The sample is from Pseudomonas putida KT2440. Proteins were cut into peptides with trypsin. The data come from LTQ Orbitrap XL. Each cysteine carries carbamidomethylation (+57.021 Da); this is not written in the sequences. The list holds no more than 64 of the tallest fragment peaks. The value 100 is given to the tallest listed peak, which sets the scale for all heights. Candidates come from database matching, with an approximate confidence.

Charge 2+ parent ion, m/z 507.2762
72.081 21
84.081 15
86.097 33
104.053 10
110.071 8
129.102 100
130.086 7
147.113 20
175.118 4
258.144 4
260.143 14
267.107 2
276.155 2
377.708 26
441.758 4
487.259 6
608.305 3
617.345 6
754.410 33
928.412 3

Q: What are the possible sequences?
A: MKHEVIEK
Est. probability: 0.99

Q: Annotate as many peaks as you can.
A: 129.102 -> y1-H2O, 86.097 -> imm. L/I, 754.410 -> y6, 377.708 -> y6^2+, 72.081 -> imm. V, 147.113 -> y1, 84.081 -> imm. K-NH3, 260.143 -> b2, 104.053 -> imm. M, 110.071 -> imm. H, 130.086 -> y1-NH3, 617.345 -> y5, 441.758 -> y7^2+, 258.144 -> y2-H2O, 267.107 -> HE internal, 276.155 -> y2

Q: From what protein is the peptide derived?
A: Cytochrome c oxidase subunit, cbb3-type (ccoO-I, Q88F48), residues 1 to 8.

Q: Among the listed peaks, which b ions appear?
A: b2.

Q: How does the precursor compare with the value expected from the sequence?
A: From the calculated m/z, 507.2761, an error of +0.3 ppm follows.